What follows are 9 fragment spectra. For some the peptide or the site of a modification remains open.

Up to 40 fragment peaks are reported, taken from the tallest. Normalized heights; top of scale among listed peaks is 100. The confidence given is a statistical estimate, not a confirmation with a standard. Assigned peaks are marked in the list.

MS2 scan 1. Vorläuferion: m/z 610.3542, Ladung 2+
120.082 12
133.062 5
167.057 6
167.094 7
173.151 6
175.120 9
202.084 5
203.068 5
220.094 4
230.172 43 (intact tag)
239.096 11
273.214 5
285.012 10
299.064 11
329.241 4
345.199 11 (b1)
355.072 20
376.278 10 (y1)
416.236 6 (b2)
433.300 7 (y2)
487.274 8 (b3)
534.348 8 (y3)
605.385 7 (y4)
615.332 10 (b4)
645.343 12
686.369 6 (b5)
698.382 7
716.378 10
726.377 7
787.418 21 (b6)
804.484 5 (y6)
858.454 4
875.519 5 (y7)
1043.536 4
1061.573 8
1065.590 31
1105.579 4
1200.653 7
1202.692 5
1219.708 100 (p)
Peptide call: [TMT6plex]-DAAQATGK[TMT6plex] 0.99
Modifications: a TMT 6/10/11-plex tag on the N-terminus and a TMT 6/10/11-plex tag on K8
Molecular formula: C46[13C]8H92N12[15N]2O17
Precursor error: -2.9 ppm
Protein match: Cysteine desulfurase IscS (iscS, Q0KCH2)

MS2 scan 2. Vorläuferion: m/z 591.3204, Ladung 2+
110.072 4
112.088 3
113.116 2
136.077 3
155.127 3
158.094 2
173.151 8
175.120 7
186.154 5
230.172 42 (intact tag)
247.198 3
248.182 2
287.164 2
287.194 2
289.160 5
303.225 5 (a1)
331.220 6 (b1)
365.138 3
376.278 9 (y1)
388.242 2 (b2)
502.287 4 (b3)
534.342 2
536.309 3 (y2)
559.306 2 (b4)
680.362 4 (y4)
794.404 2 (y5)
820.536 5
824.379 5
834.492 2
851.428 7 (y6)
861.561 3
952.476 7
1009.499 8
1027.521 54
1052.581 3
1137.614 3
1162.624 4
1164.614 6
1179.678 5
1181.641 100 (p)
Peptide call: [TMT6plex]-TGNGSC[Carbamidomethyl]K[TMT6plex] 0.90
Modifications: a TMT 6/10/11-plex tag on the N-terminus, carbamidomethylation on C6 and a TMT 6/10/11-plex tag on K7
Molecular formula: C42[13C]8H86N12[15N]2O16S
Precursor error: -1.1 ppm
Protein match: Thiol:disulfide interchange protein (H16_A3331, Q0K6H1)

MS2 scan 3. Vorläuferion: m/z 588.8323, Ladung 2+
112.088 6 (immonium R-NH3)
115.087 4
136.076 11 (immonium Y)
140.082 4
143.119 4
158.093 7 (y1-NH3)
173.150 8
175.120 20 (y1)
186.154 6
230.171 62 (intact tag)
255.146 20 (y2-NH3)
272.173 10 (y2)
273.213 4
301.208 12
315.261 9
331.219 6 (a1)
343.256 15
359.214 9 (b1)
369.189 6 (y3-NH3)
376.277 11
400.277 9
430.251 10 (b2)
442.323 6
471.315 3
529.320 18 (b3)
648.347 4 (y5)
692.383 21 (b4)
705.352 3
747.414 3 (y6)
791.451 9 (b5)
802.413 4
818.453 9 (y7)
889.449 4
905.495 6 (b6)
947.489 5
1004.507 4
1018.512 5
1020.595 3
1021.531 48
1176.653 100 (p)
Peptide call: [TMT6plex]-EAVYVNPR 0.99
Modifications: a TMT 6/10/11-plex tag on the N-terminus
Molecular formula: C50[13C]4H86N13[15N]O15
Precursor error: -0.1 ppm
Protein match: Hypothetical outer membrane protein (H16_A2046, Q0KA25)

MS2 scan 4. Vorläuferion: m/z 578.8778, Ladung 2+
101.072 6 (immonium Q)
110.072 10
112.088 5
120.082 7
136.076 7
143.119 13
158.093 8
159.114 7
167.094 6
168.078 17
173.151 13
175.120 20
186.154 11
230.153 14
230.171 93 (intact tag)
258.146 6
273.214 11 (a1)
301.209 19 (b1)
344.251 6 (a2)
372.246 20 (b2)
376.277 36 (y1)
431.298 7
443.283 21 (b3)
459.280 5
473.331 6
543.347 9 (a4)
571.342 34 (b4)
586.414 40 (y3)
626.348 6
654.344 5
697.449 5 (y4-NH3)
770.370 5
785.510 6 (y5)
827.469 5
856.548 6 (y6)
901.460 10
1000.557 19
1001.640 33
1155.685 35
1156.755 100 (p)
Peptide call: [TMT6plex]-AAAQPLK[TMT6plex] 0.98
Modifications: a TMT 6/10/11-plex tag on the N-terminus and a TMT 6/10/11-plex tag on K7
Molecular formula: C47[13C]8H95N11[15N]2O13
Precursor error: +2.5 ppm
Protein match: Adenosylhomocysteinase (ahcY, Q0KF25)

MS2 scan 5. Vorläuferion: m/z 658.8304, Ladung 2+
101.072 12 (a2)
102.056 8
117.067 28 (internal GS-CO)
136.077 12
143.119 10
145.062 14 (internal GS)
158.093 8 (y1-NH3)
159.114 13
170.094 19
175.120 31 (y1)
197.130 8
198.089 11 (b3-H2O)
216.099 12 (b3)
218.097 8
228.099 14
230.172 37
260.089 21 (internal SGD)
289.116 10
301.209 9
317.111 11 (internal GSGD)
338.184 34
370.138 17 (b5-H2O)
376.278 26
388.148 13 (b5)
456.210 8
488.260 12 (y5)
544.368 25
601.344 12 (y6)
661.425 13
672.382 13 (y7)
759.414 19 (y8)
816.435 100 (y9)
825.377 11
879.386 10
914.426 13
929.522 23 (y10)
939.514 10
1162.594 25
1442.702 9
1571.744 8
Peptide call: AGSGDIGSAINGAAR 0.99
Modifications: none
Molecular formula: C52H89N19O21
Precursor error: -1.4 ppm
Protein match: Aerobic-type carbon monoxide dehydrogenase homolog, large subunit (coxL2, Q0KDS2)

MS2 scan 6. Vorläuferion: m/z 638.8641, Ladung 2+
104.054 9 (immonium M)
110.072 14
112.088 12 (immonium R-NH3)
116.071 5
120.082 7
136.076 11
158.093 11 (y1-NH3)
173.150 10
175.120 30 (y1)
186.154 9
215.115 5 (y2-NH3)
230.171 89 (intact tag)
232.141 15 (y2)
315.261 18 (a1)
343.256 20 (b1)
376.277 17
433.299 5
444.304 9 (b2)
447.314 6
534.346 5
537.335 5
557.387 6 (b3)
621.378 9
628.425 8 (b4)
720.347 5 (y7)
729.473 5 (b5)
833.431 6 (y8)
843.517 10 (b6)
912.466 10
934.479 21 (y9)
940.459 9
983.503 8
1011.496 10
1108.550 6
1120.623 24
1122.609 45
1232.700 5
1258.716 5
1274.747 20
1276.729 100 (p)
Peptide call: [TMT6plex]-ITIATNMAGR 0.99
Modifications: a TMT 6/10/11-plex tag on the N-terminus
Molecular formula: C51[13C]4H98N15[15N]O16S
Precursor error: -2.8 ppm
Protein match: Protein translocase subunit SecA (secA, Q0K6N3)

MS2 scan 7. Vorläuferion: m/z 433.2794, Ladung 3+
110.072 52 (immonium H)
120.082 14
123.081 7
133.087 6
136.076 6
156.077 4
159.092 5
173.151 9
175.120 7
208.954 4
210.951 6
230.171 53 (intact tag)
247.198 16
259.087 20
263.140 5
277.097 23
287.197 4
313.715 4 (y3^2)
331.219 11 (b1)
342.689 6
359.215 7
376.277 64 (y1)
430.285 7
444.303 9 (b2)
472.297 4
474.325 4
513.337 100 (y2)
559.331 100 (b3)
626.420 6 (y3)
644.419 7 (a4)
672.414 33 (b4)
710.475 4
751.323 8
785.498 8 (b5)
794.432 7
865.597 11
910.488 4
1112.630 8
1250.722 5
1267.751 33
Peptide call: [TMT6plex]-TIDLLHK[TMT6plex] 0.99
Modifications: a TMT 6/10/11-plex tag on the N-terminus and a TMT 6/10/11-plex tag on K7
Molecular formula: C54[13C]8H106N12[15N]2O15
Precursor error: -0.6 ppm
Protein match: DUF47 domain-containing protein (H16_A2274, Q0K9F0)

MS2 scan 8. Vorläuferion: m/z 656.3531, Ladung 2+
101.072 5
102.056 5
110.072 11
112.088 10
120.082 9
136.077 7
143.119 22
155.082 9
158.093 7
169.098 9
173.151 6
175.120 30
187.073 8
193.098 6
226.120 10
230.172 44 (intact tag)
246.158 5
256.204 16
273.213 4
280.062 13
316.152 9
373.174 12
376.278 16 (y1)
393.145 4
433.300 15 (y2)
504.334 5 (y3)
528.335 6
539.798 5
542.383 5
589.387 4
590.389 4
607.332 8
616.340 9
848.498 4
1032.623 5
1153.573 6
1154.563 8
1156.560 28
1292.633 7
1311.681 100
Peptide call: [TMT6plex]-GC[Carbamidomethyl]C[Carbamidomethyl]TVAGK[TMT6plex] picked at isotope +1 0.55

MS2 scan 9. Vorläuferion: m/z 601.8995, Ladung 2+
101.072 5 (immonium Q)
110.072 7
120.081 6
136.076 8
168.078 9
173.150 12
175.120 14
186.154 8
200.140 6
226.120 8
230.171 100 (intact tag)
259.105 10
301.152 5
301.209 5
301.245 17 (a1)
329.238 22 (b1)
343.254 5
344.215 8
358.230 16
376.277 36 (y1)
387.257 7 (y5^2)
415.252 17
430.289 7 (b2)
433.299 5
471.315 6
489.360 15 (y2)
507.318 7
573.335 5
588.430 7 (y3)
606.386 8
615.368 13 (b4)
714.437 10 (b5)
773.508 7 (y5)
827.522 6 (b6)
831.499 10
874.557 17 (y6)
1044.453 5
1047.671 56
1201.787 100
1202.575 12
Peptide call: [TMT6plex]-VTGQVLK[TMT6plex] 0.98
Modifications: a TMT 6/10/11-plex tag on the N-terminus and a TMT 6/10/11-plex tag on K7
Molecular formula: C49[13C]8H101N11[15N]2O14
Precursor error: +3.7 ppm

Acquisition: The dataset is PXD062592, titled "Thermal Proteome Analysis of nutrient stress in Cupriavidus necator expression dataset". The sample derives from Cupriavidus necator H16. The study examines how Cupriavidus necator H16 responds to nitrogen limitation, which induces PHA bioplastic production. Cells were grown 48 h in minimal gluconate medium with full or limited ammonium. They were compared by expression proteomics and by TMT-labelled thermal proteome profiling of intact cells across a heat gradient. Proteolytic enzyme: trypsin. The peptides were measured on Q Exactive. Note that fragments of known charge are reported as if singly charged.